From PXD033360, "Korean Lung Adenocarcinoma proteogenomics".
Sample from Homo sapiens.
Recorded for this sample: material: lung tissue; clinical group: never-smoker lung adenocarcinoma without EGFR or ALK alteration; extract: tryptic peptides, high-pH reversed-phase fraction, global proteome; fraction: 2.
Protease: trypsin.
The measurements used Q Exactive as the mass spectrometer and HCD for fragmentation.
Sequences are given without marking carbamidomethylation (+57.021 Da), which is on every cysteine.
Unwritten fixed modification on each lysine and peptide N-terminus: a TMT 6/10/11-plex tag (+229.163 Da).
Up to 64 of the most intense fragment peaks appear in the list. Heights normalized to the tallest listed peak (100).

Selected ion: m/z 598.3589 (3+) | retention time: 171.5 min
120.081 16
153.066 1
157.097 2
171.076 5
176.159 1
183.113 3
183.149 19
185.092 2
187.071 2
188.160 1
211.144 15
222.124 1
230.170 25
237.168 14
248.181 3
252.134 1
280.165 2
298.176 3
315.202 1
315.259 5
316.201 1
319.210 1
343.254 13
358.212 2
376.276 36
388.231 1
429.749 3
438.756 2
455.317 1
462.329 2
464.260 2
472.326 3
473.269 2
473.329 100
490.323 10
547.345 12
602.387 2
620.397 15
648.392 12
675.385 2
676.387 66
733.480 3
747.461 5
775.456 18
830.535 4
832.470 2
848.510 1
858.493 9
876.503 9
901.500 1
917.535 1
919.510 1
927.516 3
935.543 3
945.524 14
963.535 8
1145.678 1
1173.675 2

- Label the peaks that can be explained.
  {"376.276": "y1", "473.329": "y2", "237.168": "y2^2", "620.397": "y3", "733.480": "y4", "830.535": "y5", "343.254": "b1", "490.323": "b2", "547.345": "b3", "676.387": "b4", "775.456": "b5", "876.503": "b6", "963.535": "b7", "1173.675": "b9", "455.317": "y2-H2O", "602.387": "y3-H2O", "858.493": "b6-H2O", "945.524": "b7-H2O", "315.259": "a1", "462.329": "a2", "648.392": "a4", "747.461": "a5", "848.510": "a6", "935.543": "a7", "1145.678": "a9", "157.097": "internal-SP-CO", "183.149": "internal-PL-CO", "185.092": "internal-SP", "187.071": "internal-GE", "211.144": "internal-PL", "280.165": "internal-SPL-H2O", "298.176": "internal-SPL", "358.212": "internal-PLF", "120.081": "F immonium", "230.170": "cleaved tag"}

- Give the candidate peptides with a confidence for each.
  {"LFGEVTSPLFPK": "near certain, 99%"}

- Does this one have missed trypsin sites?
  None present.

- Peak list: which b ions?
  b1, b2, b3, b4, b5, b6, b7 and b9.